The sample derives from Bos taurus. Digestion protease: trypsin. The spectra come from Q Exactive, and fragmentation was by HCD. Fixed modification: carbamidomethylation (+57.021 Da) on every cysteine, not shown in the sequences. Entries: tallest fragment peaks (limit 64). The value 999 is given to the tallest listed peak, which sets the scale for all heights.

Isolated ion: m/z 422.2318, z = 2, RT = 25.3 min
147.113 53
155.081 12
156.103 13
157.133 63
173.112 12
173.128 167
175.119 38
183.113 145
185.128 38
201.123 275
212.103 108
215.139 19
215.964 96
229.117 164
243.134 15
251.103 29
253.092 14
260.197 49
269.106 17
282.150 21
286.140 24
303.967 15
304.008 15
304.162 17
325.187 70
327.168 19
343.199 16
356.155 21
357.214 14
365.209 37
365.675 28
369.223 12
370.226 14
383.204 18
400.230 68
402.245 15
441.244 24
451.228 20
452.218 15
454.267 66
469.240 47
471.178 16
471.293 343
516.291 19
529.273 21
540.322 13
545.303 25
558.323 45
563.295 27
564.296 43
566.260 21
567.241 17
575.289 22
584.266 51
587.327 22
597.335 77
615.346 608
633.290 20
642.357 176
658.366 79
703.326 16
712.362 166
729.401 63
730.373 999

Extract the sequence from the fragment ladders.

Precursor at m/z 422.2318 and 2+, hence neutral mass 842.449 Da.

The y series is read from the C-terminus and starts from water plus a proton (19.018):
y1 147.113: +128.095 = K
y2 260.197: +113.084 = L/I
y4 471.293: +211.096 = a mass that would fit N + P
y5 558.323: +87.030 = S
y6 615.346: +57.023 = G
y7 730.373: +115.027 = D
From: last y ion; to: whole peptide (MH+); difference: 113.08 = L/I

For the b series, read from the N-terminus and start from a proton (1.007):
b2 229.117: +228.110 = a mass that would fit D + L/I, or E + V, or M + P
b3 286.140: +57.023 = G
b? 584.266: +298.126 = a gap that this step does not resolve
Gap from the last b ion to MH+ - H2O: 241.18 = a mass that would fit K + L/I

Sequence with mass gaps: LDGS[211.096 Da]LK. Each L may be isoleucine.

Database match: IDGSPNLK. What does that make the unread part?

211.096: PN, 211.096 by calculation
Its calculated mass is 842.450 Da, and the precursor gives 842.449.

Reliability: 99%
Ions assigned: 147.113 = y1; 201.123 = a2; 212.103 = int PN; 229.117 = b2; 260.197 = y2; 286.140 = b3; 325.187 = int PNL; 356.155 = int GSPN; 357.214 = y3-NH3; 452.218 = b5-H2O; 454.267 = y4-NH3; 471.293 = y4; 558.323 = y5; 566.260 = b6-H2O; 567.241 = b6-NH3; 584.266 = b6; 597.335 = y6-H2O; 615.346 = y6; 712.362 = y7-H2O; 730.373 = y7
Looks chimeric with: IAAANGIGR/2 at m/z 421.75, with 175.119 = y1; 185.128 = b2; 402.245 = y4; 441.244 = b5; 516.291 = y5; 587.327 = y6; 658.366 = y7; 729.401 = y8